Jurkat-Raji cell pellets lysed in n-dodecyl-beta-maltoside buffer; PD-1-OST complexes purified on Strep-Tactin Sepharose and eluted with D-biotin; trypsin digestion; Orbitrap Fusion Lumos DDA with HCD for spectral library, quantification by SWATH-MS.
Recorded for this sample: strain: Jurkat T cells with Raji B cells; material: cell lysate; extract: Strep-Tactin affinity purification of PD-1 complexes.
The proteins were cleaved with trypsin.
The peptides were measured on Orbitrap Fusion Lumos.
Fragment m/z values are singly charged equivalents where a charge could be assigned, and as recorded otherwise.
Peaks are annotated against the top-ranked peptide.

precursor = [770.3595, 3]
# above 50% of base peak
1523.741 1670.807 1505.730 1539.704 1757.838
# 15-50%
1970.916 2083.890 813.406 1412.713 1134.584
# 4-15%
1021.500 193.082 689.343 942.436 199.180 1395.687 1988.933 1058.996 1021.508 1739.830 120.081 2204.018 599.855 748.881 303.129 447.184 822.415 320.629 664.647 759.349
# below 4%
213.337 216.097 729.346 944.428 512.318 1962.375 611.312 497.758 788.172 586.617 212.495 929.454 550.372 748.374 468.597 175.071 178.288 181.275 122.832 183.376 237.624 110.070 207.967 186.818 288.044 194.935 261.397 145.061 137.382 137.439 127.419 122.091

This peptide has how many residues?
Residues: 22.

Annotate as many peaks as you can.
193.08 [y2], 512.32 [b4], 813.41 [b7], 1021.51 [b9], 1134.58 [b10], 611.31 [b11++], 1395.69 [b13], 1523.74 [b14], 1670.81 [b15], 1757.84 [b16], 1988.93 [b19], 1059.00 [b20++], 2204.02 [b21], 175.07 [y2-H2O], 303.13 [y3-H2O], 447.18 [y5-H2O], 689.34 [b13-H2O++], 1505.73 [b14-H2O], 1739.83 [b16-H2O], 942.44 [b18-H2O++], 1970.92 [b19-H2O], 145.06 [int(SG)], 216.10 [int(SQ)], 110.07 [imm. H], 120.08 [imm. F]

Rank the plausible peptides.
* RLLEGEDAHLSSSQFSSGSQSS | 99%

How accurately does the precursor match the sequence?
A theoretical m/z of 770.3595 puts the error at 0.0 ppm.